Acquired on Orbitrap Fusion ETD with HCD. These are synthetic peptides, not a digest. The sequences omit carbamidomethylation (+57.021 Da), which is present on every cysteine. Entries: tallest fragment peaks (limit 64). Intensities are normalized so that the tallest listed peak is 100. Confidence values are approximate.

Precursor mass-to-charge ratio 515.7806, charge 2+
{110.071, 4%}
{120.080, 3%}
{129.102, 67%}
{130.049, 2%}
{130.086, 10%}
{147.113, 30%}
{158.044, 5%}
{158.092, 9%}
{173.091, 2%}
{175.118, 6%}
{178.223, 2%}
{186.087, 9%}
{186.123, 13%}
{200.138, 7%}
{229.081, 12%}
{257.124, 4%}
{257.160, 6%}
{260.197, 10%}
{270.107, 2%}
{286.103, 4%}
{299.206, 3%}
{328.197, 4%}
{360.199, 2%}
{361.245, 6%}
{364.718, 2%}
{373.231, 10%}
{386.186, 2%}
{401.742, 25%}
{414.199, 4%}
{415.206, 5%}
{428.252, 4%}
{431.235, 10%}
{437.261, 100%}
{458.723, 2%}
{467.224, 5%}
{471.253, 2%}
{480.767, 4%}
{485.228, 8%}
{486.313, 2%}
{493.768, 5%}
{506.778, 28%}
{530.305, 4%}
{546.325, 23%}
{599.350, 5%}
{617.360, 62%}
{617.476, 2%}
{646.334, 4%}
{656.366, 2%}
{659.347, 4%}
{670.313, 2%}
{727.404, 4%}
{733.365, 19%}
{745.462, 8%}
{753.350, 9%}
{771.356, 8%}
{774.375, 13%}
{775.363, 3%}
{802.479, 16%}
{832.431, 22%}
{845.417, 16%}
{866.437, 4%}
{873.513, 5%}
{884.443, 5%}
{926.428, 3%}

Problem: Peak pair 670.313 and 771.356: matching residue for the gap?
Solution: The separation is 101.043, consistent with threonine (T) at residue mass 101.048.

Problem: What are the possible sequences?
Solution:
1) (ac)-DAGKAGQTLK | 99%

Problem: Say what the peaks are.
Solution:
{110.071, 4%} unassigned
{120.080, 3%} unassigned
{129.102, 67%} y1-H2O
{130.049, 2%} a1
{130.086, 10%} y1-NH3
{147.113, 30%} y1
{158.044, 5%} b1
{158.092, 9%} int GQ-CO
{173.091, 2%} unassigned
{175.118, 6%} unassigned
{178.223, 2%} unassigned
{186.087, 9%} int GQ
{186.123, 13%} int GK
{200.138, 7%} int KA
{229.081, 12%} b2
{257.124, 4%} int AGQ
{257.160, 6%} int AGK
{260.197, 10%} y2
{270.107, 2%} unassigned
{286.103, 4%} b3
{299.206, 3%} unassigned
{328.197, 4%} int AGKA
{360.199, 2%} unassigned
{361.245, 6%} y3
{364.718, 2%} y7-NH3++
{373.231, 10%} y7++
{386.186, 2%} b8++
{401.742, 25%} y8++
{414.199, 4%} b4
{415.206, 5%} unassigned
{428.252, 4%} y9-H2O++
{431.235, 10%} unassigned
{437.261, 100%} y9++
{458.723, 2%} unassigned
{467.224, 5%} b5-H2O
{471.253, 2%} unassigned
{480.767, 4%} unassigned
{485.228, 8%} b5
{486.313, 2%} unassigned
{493.768, 5%} unassigned
{506.778, 28%} parent-H2O++
{530.305, 4%} unassigned
{546.325, 23%} y5
{599.350, 5%} y6-H2O
{617.360, 62%} y6
{617.476, 2%} unassigned
{646.334, 4%} unassigned
{656.366, 2%} unassigned
{659.347, 4%} unassigned
{670.313, 2%} b7
{727.404, 4%} unassigned
{733.365, 19%} unassigned
{745.462, 8%} y7
{753.350, 9%} b8-H2O
{771.356, 8%} b8
{774.375, 13%} unassigned
{775.363, 3%} unassigned
{802.479, 16%} y8
{832.431, 22%} unassigned
{845.417, 16%} unassigned
{866.437, 4%} b9-H2O
{873.513, 5%} y9
{884.443, 5%} b9
{926.428, 3%} unassigned